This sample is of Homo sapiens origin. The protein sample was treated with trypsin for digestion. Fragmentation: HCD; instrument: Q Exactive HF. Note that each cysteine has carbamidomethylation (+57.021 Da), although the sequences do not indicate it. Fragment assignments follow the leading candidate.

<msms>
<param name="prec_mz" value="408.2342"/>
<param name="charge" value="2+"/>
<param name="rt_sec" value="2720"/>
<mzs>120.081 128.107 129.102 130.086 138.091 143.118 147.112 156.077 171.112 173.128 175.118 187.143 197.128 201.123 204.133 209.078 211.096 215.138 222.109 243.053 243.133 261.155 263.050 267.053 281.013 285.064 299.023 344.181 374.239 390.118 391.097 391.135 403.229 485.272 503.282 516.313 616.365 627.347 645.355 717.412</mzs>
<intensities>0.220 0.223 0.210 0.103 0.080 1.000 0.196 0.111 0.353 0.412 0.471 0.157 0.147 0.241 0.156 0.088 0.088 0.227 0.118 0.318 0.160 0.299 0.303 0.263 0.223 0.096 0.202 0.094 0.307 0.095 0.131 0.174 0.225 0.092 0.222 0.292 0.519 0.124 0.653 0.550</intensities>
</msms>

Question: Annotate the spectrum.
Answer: 143.118 [a2], 171.112 [b2], 175.118 [y1], 403.229 [y3], 516.313 [y4], 627.347 [y5-H2O], 645.355 [y5]

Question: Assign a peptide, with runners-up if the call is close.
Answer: AVELLDR - 0.95

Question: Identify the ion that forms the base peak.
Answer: m/z 143.118 corresponds to a2, i.e. the first 2 residues (AV), charge 1+, minus CO.